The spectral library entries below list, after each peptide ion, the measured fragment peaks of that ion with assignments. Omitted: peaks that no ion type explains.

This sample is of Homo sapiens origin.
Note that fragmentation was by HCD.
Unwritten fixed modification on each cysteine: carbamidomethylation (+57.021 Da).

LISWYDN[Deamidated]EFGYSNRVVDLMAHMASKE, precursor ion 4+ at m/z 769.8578
102.055 9 imm E
110.071 21 imm H
120.080 34 imm F
136.075 56 imm Y
148.060 9 y1
159.091 32 imm W
199.180 100 a2
201.123 6 internal IS
216.133 5 internal SK
217.080 7 internal N[Deamidated]E-28
227.174 38 b2
229.117 5 internal DL
233.091 4 internal YS-18
245.075 5 internal N[Deamidated]E
246.122 58 internal SW-28
251.101 6 internal YS
274.117 69 internal SW
276.153 5 y2
279.095 6 internal YD
296.197 5 b3-18
314.205 12 b3
360.101 7 internal DN[Deamidated]E
363.187 4 y3
434.221 6 y4
437.180 4 internal SWY
509.243 5 y9^2+
565.265 9 y5
702.320 10 y6
773.359 9 y7
844.423 7 y15^2+
859.712 4 y22^3+
904.393 5 y8
954.456 18 y17^2+
1017.491 9 y9
1027.990 25 y18^2+
1092.510 11 y19^2+
1132.503 5 y10
1141.504 4 y20-17^2+
1150.023 19 y20^2+
1207.540 15 y21^2+
1289.076 16 y22^2+
Est. probability: 99%